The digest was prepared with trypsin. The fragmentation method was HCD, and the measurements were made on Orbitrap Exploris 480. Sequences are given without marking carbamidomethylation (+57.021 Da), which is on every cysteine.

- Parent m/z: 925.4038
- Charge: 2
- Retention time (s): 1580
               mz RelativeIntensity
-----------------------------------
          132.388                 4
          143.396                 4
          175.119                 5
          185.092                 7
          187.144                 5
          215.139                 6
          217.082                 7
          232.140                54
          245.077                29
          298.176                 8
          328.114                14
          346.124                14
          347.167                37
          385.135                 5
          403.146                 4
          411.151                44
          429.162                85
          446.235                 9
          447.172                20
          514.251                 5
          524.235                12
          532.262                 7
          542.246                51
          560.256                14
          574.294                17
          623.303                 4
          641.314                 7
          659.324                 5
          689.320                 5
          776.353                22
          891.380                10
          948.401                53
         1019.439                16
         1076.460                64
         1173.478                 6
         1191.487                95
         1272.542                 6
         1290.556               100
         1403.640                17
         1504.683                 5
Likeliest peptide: DETTIVDGAGDSDQVN(deam)GR, almost certain
Modifications: deamidation on N16 | Share of listed intensity explained: 89% | Bond coverage: 16 of 17 | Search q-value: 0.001 | Source protein: Chaperonin GroEL (groL, A0A2A2UKJ4) | Position in protein: 326-343 | Taxon: Streptomyces albidoflavus | Order not fixed by the main ion series: D1-E2
Peaks accounted for: 175.119 (y1), 232.140 (y2), 347.167 (y3), 446.235 (y4), 574.294 (y5), 689.320 (y6), 776.353 (y7), 891.380 (y8), 948.401 (y9), 1019.439 (y10), 1076.460 (y11), 1191.487 (y12), 1290.556 (y13), 1403.640 (y14), 1504.683 (y15), 245.077 (b2), 346.124 (b3), 447.172 (b4), 560.256 (b5), 659.324 (b6), 1173.478 (y12-H2O), 1272.542 (y13-H2O), 328.114 (b3-H2O), 429.162 (b4-H2O), 542.246 (b5-H2O), 641.314 (b6-H2O), 217.082 (a2), 532.262 (a5), 187.144 (TI-CO internal), 215.139 (TI internal)